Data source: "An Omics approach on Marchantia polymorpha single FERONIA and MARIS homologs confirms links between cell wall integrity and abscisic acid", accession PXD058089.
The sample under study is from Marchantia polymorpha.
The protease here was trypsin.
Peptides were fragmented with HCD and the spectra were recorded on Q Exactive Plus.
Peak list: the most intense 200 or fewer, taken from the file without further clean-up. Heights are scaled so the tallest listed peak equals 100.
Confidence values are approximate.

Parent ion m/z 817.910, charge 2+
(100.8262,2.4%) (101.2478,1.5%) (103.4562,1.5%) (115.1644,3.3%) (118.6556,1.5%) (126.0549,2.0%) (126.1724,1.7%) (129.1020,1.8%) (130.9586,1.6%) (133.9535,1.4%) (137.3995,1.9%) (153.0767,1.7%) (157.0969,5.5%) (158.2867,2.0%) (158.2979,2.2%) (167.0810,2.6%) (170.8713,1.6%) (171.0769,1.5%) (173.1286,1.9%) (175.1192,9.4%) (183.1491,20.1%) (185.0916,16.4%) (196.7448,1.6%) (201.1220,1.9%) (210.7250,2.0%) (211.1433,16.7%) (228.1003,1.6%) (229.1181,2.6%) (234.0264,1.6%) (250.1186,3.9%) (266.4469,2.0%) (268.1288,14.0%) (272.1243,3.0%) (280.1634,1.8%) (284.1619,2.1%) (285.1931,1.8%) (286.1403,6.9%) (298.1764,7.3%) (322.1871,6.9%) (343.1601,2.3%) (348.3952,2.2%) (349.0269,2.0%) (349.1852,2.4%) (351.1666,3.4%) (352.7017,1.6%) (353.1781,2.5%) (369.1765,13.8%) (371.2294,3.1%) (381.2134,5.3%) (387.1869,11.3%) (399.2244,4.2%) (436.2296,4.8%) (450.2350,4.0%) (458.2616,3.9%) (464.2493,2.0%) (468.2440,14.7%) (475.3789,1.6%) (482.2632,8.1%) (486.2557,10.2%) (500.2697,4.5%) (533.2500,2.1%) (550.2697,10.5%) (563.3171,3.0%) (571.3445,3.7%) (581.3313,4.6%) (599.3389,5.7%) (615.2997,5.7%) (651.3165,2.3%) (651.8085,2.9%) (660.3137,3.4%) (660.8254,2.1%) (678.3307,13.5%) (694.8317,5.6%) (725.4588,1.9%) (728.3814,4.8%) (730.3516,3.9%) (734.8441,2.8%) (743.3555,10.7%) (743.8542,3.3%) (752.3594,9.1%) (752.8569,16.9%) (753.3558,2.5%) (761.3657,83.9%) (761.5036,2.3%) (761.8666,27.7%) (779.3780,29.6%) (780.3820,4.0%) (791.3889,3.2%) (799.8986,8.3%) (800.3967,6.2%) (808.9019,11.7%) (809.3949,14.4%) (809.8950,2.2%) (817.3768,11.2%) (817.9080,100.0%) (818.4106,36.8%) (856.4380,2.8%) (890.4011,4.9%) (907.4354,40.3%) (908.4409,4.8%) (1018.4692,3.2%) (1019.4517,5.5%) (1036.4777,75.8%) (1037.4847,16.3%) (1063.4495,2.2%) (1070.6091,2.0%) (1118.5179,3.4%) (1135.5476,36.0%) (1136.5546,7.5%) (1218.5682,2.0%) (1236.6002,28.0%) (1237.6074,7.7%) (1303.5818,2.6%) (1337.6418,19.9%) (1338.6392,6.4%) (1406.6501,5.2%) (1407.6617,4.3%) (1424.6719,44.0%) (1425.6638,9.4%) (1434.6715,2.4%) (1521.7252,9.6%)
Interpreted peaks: [(175.1192, "y1"), (322.1871, "y2"), (436.2296, "y3"), (550.2697, "y4"), (678.3307, "y5"), (779.3780, "y6"), (907.4354, "y7"), (1036.4777, "y8"), (1135.5476, "y9"), (1236.6002, "y10"), (1337.6418, "y11"), (1424.6719, "y12"), (1521.7252, "y13"), (761.3657, "y13 2+"), (211.1433, "b2"), (298.1764, "b3"), (399.2244, "b4"), (500.2697, "b5"), (599.3389, "b6"), (728.3814, "b7"), (856.4380, "b8"), (533.2500, "y4-NH3"), (1018.4692, "y8-H2O"), (1019.4517, "y8-NH3"), (1118.5179, "y9-NH3"), (660.3137, "y11-H2O 2+"), (752.3594, "y13-H2O 2+"), (752.8569, "y13-NH3 2+"), (280.1634, "b3-H2O"), (381.2134, "b4-H2O"), (482.2632, "b5-H2O"), (581.3313, "b6-H2O"), (183.1491, "a2"), (371.2294, "a4"), (571.3445, "a6"), (808.9019, "precursor-H2O 2+"), (809.3949, "precursor-NH3 2+"), (817.9080, "precursor 2+"), (157.0969, "internal-PS-CO"), (167.0810, "internal-PS-H2O"), (173.1286, "internal-TV-CO"), (185.0916, "internal-PS"), (201.1220, "internal-TV"), (229.1181, "internal-VE"), (268.1288, "internal-PST-H2O"), (286.1403, "internal-PST"), (387.1869, "internal-PSTT"), (486.2557, "internal-PSTTV"), (615.2997, "internal-PSTTVE"), (753.3558, "y13-NH3 2+ M+1"), (761.8666, "y13 2+ M+1"), (780.3820, "y6 M+1"), (809.8950, "precursor-NH3 2+ M+1"), (818.4106, "precursor 2+ M+1"), (908.4409, "y7 M+1"), (1037.4847, "y8 M+1"), (1136.5546, "y9 M+1"), (1237.6074, "y10 M+1"), (1338.6392, "y11 M+1"), (1425.6638, "y12 M+1")]
Peptide call: IPSTTVEQTQNNFR (high)
PTMs: none
Formula: C69H111N21O25
Intensity explained: 81%
Bond coverage: 13 of 13
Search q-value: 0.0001
Protein match: glutamate synthase (ferredoxin) (AXG93_3217s1470, A0A176VWF3)
Protein's organism: Marchantia polymorpha
Observed mass: 1633.805 Da